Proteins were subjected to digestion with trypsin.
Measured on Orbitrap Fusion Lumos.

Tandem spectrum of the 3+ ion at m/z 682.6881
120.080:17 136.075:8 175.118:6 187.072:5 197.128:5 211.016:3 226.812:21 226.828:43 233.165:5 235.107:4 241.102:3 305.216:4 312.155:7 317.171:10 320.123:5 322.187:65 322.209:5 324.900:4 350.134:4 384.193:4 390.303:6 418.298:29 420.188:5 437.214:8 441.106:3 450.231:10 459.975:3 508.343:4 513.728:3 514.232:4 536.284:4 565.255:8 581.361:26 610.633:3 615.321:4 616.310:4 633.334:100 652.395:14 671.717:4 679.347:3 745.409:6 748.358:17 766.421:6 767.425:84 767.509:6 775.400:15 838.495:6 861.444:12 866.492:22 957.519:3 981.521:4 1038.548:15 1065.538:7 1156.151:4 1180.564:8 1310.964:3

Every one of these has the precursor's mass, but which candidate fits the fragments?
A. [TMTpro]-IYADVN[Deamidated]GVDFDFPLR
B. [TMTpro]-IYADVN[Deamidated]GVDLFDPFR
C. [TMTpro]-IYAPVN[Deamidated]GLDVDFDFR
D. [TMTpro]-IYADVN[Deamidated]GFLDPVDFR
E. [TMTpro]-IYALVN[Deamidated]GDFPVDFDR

Answer: D

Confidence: 99%
Assignments:
175.118,y1
322.187,y2
437.214,y3
536.284,y4
633.334,y5
317.171,y5++
748.358,y6
861.444,y7
1065.538,y9
1180.564,y10
418.298,b1
581.361,b2
652.395,b3
767.425,b4
866.492,b5
981.521,b6
1038.548,b7
420.188,y3-NH3
615.321,y5-H2O
616.310,y5-NH3
390.303,a1
838.495,a5
187.072,internal AD
197.128,internal PV
235.107,internal YA
312.155,internal DPV
320.123,internal N[Deamidated]GF
350.134,internal YAD
120.080,imm. F
136.075,imm. Y
305.216,cleaved tag